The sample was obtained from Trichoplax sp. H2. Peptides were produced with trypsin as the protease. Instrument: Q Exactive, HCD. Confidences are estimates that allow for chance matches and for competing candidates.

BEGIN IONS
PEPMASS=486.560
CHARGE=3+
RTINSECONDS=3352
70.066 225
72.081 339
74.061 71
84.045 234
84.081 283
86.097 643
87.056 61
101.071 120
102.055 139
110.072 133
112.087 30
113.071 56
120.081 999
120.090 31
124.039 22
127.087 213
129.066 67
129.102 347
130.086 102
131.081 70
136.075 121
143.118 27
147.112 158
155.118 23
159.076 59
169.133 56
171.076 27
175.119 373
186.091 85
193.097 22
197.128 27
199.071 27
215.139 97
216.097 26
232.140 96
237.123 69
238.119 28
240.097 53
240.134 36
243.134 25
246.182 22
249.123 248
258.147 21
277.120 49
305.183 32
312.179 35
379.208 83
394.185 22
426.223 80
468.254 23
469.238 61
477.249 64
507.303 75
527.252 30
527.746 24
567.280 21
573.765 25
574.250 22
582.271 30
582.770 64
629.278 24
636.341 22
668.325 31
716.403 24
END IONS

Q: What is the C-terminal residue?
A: Arginine, i.e. R.

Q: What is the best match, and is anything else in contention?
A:
- FEQSDTNEKFGR (99%)

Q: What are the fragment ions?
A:
Imm-T: 74.061
Imm-E-18: 84.045
Imm-K-17: 84.081
Imm-N: 87.056
Imm-Q: 101.071
Imm-E: 102.055
Imm-R-17: 112.087
Imm-F: 120.081
y(1): 175.119
y(2): 232.140
a(2): 249.123
b(2): 277.120
y(3): 379.208
y(7)^2: 426.223
y(4): 507.303
y(9)^2: 527.252
y(10)-18^2: 582.271
y(10)-17^2: 582.770
y(5): 636.341

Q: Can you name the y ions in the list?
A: y1, y2, y3, y4, y5, y7 and y9.

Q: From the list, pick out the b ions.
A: b2.

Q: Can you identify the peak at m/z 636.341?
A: The peak at m/z 636.341 belongs to y(5), i.e. the last 5 residues (EKFGR), charge 1+.